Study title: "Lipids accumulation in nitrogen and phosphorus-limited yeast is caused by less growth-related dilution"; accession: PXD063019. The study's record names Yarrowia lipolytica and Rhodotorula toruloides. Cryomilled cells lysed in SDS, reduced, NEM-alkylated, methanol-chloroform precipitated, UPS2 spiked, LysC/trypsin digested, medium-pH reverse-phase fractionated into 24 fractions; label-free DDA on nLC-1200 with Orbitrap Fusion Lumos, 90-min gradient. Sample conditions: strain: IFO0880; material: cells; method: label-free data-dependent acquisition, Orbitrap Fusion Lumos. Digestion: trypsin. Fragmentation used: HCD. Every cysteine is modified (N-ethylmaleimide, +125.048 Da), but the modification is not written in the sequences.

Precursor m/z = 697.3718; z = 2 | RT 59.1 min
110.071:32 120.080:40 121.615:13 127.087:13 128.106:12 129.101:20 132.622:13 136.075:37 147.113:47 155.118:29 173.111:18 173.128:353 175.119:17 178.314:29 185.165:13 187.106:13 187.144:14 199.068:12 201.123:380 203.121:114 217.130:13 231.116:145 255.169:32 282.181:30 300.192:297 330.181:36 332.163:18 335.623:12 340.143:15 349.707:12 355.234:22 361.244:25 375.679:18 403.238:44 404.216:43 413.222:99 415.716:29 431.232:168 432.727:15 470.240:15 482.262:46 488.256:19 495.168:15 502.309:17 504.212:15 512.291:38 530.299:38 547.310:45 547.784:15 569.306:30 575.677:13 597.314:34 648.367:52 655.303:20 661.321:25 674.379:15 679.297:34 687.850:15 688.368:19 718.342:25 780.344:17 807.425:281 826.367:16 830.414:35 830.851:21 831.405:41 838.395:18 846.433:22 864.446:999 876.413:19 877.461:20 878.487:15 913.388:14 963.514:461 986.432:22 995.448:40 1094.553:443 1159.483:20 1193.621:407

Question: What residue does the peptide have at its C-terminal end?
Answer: Lysine [K].

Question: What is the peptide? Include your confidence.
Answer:
  TVVMVGPYGETLK, 99%

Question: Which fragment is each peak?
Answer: 147.113 = y_1+; 361.244 = y_3+; 547.310 = y_5+; 807.425 = y_7+; 404.216 = y_7++; 864.446 = y_8+; 432.727 = y_8++; 963.514 = y_9+; 482.262 = y_9++; 1094.553 = y_10+; 547.784 = y_10++; 1193.621 = y_11+; 597.314 = y_11++; 201.123 = b_2+; 300.192 = b_3+; 431.232 = b_4+; 530.299 = b_5+; 129.101 = y_1-H2O+; 846.433 = y_8-H2O+; 282.181 = b_3-H2O+; 413.222 = b_4-H2O+; 512.291 = b_5-H2O+; 569.306 = b_6-H2O+; 173.128 = a_2+; 403.238 = a_4+; 502.309 = a_5+; 688.368 = precursor-H2O++; 203.121 = internal VM-CO; 231.116 = internal VM; 661.321 = internal PYGETL; 136.075 = immonium Y

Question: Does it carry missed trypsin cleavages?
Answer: Count: 0.

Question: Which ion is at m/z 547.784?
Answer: The ion y_10++ gives the peak at m/z 547.784; it corresponds to the last 10 residues (MVGPYGETLK), charge 2+.

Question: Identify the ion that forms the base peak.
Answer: The peak at m/z 864.446 is the ion y_8+, which here means the last 8 residues (GPYGETLK), charge 1+.